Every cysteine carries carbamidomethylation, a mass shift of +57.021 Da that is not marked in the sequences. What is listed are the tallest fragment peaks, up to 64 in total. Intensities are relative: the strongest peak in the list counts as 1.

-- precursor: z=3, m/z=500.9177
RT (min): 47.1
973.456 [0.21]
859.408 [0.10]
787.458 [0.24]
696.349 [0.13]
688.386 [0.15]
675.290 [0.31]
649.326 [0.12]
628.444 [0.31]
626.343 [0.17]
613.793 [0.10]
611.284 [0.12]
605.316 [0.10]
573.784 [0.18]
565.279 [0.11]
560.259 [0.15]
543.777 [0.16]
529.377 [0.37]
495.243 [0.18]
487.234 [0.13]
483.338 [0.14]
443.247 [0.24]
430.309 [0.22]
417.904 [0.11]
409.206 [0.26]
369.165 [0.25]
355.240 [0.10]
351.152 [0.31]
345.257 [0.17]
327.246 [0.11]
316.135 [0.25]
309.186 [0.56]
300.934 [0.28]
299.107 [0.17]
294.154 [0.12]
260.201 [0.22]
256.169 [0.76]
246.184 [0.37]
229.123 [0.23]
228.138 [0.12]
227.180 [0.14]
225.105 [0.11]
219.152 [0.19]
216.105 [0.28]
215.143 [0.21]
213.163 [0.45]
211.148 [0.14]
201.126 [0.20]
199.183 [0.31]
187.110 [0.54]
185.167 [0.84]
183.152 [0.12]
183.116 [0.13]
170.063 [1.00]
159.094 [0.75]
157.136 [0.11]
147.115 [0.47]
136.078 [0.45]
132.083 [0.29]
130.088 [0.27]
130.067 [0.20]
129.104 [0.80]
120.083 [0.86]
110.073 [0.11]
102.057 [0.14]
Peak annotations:
Imm-E 102.057
Imm-H 110.073
y1-18 129.104
y1-17 130.088
y1 147.115
Imm-W 159.094
y2 294.154
b2 316.135
y8^2 487.234
prec-17^3 495.243
y9^2 543.777
y4 560.259
y5 675.290
b6-17 696.349
y7 859.408
y8 973.456
Hits:
  WEVLNAIDHEM(+15.99)K | 0.99
PTMs: oxidation on M11; Matched intensity: 25%; Cleavages seen: 8 of 11; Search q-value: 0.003; Observed mass: 1499.731 Da; Stretches of unproven order: W1-E2, A6-I7, H9-E10

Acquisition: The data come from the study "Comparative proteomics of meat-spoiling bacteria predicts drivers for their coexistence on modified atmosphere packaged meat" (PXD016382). Protease: trypsin. How were the spectra acquired? On Q Exactive HF-X, using HCD.